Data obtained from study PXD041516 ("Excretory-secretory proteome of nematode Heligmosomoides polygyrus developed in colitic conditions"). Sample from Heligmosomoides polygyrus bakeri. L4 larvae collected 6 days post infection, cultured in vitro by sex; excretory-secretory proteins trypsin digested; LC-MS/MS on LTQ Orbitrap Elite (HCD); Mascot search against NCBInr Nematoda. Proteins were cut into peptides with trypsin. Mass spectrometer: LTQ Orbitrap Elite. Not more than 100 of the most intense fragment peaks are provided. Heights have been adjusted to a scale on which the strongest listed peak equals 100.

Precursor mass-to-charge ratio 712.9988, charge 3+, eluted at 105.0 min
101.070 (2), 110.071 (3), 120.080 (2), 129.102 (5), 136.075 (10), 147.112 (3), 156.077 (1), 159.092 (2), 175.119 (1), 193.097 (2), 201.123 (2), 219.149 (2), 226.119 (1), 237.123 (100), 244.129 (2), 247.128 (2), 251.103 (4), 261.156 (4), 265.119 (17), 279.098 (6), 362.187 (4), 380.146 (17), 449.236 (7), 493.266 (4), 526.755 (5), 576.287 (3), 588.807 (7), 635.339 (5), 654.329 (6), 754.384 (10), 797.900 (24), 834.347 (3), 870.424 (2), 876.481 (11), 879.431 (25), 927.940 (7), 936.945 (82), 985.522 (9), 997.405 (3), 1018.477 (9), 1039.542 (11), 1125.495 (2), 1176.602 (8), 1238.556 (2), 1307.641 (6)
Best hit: TYDYSSIMHYGALSVSTNK
Match confidence: 0.99
Chemical formula: C94H141N23O32S
Calculated monoisotopic mass: 2135.9834 Da
Mass error: -4.1 ppm
Bonds covered: 13 of 18
Protein match: Metalloendopeptidase (HPBE_LOCUS16642, A0A183G4Z8)
Taxon: Heligmosomoides polygyrus
Neutral mass: 2135.975 Da
Explained peaks: 147.11 [y1], 261.16 [y2], 449.24 [y4], 635.34 [y6], 876.48 [y9], 1039.54 [y10], 1176.60 [y11], 588.81 [y11^2+], 1307.64 [y12], 654.33 [y12^2+], 754.38 [y14^2+], 797.90 [y15^2+], 879.43 [y16^2+], 936.95 [y17^2+], 1018.48 [y18^2+], 265.12 [b2], 380.15 [b3], 129.10 [y1-18], 244.13 [y2-17], 870.42 [y16-18^2+], 927.94 [y17-18^2+], 237.12 [a2], 201.12 [int. SI], 251.10 [int. YS], 279.10 [int. YD], 110.07 [immonium H], 136.08 [immonium Y]